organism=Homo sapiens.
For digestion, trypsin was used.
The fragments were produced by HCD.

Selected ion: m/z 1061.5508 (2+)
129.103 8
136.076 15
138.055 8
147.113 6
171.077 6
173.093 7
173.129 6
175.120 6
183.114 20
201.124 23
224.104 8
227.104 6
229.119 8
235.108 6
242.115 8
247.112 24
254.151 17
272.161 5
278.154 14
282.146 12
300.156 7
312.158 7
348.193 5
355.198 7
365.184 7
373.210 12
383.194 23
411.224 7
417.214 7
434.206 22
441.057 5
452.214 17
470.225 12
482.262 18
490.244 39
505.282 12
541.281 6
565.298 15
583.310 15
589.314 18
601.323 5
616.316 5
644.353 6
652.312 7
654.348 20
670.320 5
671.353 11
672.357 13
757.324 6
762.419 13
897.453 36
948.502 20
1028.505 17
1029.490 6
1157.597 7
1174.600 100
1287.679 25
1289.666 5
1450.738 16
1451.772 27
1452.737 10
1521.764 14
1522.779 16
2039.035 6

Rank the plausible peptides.
1) EVATSLAYLPEWKENIMK [99%]

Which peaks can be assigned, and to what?
y1-H2O = 129.103, imm. Y = 136.076, y1 = 147.113, AT internal = 173.093, a2 = 201.124, PE internal = 227.104, b2 = 229.119, AY internal = 235.108, a3 = 272.161, y2 = 278.154, b3-H2O = 282.146, b3 = 300.156, LAY internal = 348.193, ATSL internal = 373.210, b4-H2O = 383.194, b5-H2O = 470.225, y4 = 505.282, PEWK internal = 541.281, b6-H2O = 583.310, b6 = 601.323, y5-H2O = 616.316, b7-H2O = 654.348, PEWKE internal = 670.320, b7 = 672.357, y6 = 762.419, b9 = 948.502, b11 = 1174.600, y10 = 1287.679, y11 = 1450.738

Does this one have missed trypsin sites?
1 altogether: after K13.

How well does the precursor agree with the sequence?
Against the calculated m/z of 1061.5481, the error is +2.6 ppm.